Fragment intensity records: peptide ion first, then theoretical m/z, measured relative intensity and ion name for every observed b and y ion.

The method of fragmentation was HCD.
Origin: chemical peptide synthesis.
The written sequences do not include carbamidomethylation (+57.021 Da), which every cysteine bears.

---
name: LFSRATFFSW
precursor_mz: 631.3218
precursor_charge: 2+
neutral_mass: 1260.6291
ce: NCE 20
masses: [205.097, 261.160, 292.129, 348.192, 412.227, 439.198, 485.761, 504.293, 529.277, 574.780, 575.330, 586.266, 676.378, 687.314, 758.351, 823.446, 914.452, 970.515, 1001.484, 1057.547, 1148.552]
heights: [686, 119, 999, 14, 16, 175, 39, 30, 144, 26, 43, 85, 169, 17, 13, 322, 27, 894, 222, 779, 34]
annotation: ["y1", "b2", "y2", "b3", "b7^2", "y3", "b8^2", "b4", "b9^2", "y9^2", "b5", "y4", "b6", "y5", "y6", "b7", "y7", "b8", "y8", "b9", "y9"]

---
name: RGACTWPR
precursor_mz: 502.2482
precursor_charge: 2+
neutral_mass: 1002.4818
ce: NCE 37
masses: [175.119, 272.172, 285.167, 445.198, 458.251, 546.245, 559.299, 719.329, 732.325, 790.366, 829.377, 847.388]
heights: [999, 356, 84, 54, 138, 378, 64, 73, 387, 142, 94, 538]
annotation: ["y1", "y2", "b3", "b4", "y3", "b5", "y4", "y5", "b6", "y6", "b7", "y7"]

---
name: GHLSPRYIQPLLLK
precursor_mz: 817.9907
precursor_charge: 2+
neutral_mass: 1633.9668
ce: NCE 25
masses: [147.113, 195.088, 260.197, 308.172, 373.281, 395.204, 526.785, 575.312, 583.418, 631.854, 688.396, 744.938, 924.505, 1052.564, 1240.778, 1262.700, 1327.810, 1375.784, 1488.869]
heights: [243, 129, 299, 134, 195, 135, 203, 253, 214, 804, 999, 383, 83, 403, 79, 203, 112, 236, 126]
annotation: ["y1", "b2", "y2", "b3", "y3", "b4", "b9^2", "b10^2", "y5", "b11^2", "b12^2", "b13^2", "b8", "b9", "y10", "b11", "y11", "b12", "b13"]

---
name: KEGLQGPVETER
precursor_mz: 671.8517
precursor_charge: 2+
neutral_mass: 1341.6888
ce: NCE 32
masses: [175.119, 258.145, 304.162, 315.166, 405.209, 428.250, 458.230, 534.252, 556.309, 607.804, 613.330, 633.320, 730.373, 787.394, 809.452, 915.453, 938.494, 1028.537, 1039.542, 1085.559, 1168.584, 1214.601]
heights: [206, 133, 29, 53, 164, 108, 10, 126, 105, 32, 56, 23, 329, 999, 46, 546, 59, 111, 18, 711, 47, 410]
annotation: ["y1", "b2", "y2", "b3", "y3", "b4", "y8^2", "y4", "b5", "y11^2", "b6", "y5", "y6", "y7", "b8", "y8", "b9", "y9", "b10", "y10", "b11", "y11"]

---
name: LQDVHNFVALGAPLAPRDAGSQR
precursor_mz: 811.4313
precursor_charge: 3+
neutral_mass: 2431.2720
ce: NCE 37
masses: [175.119, 242.150, 357.177, 518.268, 584.315, 593.304, 648.344, 704.886, 740.405, 789.939, 863.473, 920.495, 989.024, 1096.072]
heights: [170, 225, 411, 476, 193, 145, 215, 151, 509, 450, 279, 999, 490, 126]
annotation: ["y1", "b2", "b3", "y5", "y11^2", "b5", "y13^2", "y14^2", "y15^2", "y16^2", "y17^2", "y18^2", "y19^2", "y21^2"]

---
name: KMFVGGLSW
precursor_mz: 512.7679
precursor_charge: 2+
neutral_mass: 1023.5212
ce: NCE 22
masses: [205.097, 292.129, 407.211, 506.280, 519.256, 618.325, 620.323, 733.407, 765.393, 820.439]
heights: [744, 999, 36, 147, 85, 47, 32, 631, 33, 658]
annotation: ["y1", "y2", "b3", "b4", "y5", "y6", "b6", "b7", "y7", "b8"]

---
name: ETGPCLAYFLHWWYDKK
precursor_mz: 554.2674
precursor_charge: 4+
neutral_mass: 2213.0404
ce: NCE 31
masses: [147.113, 275.208, 390.235, 495.915, 531.761, 545.202, 553.298, 588.303, 642.984, 658.286, 661.838, 729.324, 739.377, 743.369, 778.888, 835.430, 915.445, 925.457, 1062.516, 1175.600]
heights: [253, 579, 113, 49, 380, 382, 150, 340, 137, 228, 751, 108, 239, 999, 655, 251, 52, 461, 326, 104]
annotation: ["y1", "y2", "y3", "y10^3", "y7^2", "b5", "y4", "y8^2", "y14^3", "b6", "y9^2", "b7", "y5", "y10^2", "y11^2", "y12^2", "y13^2", "y6", "y7", "y8"]

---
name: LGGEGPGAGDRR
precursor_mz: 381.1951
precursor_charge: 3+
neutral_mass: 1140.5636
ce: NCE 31
masses: [166.114, 171.113, 175.119, 228.134, 316.167, 331.220, 364.694, 393.204, 457.726, 486.236, 503.268, 514.747, 631.327, 728.380]
heights: [14, 101, 224, 27, 21, 136, 165, 438, 38, 308, 19, 999, 15, 16]
annotation: ["y2^2", "b2", "y1", "b3", "y6^2", "y2", "y7^2", "y8^2", "y9^2", "y10^2", "y4", "y11^2", "y6", "y7"]

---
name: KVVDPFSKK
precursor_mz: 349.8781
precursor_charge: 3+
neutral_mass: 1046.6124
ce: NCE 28
masses: [147.113, 181.624, 221.637, 228.171, 255.158, 270.163, 275.208, 303.684, 327.239, 361.198, 362.240, 410.732, 442.266, 451.261, 460.266, 509.308, 539.319, 606.361, 686.387, 721.388, 820.456]
heights: [197, 16, 4, 52, 12, 5, 135, 999, 135, 32, 697, 22, 657, 5, 87, 581, 92, 284, 7, 99, 28]
annotation: ["y1", "y3^2", "b4^2", "b2", "y4^2", "b5^2", "y2", "y5^2", "b3", "y6^2", "y3", "y7^2", "b4", "b8^2", "y8^2", "y4", "b5", "y5", "b6", "y6", "y7"]

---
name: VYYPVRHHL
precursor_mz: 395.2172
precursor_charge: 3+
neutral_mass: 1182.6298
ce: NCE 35
masses: [132.102, 136.078, 263.139, 269.161, 331.198, 379.725, 406.220, 461.256, 542.788, 562.321, 661.389, 758.442, 921.505]
heights: [14, 999, 20, 107, 5, 215, 37, 47, 6, 41, 73, 450, 20]
annotation: ["y1", "imm. Y", "b2", "y2", "y5^2", "y6^2", "y3", "y7^2", "y8^2", "y4", "y5", "y6", "y7"]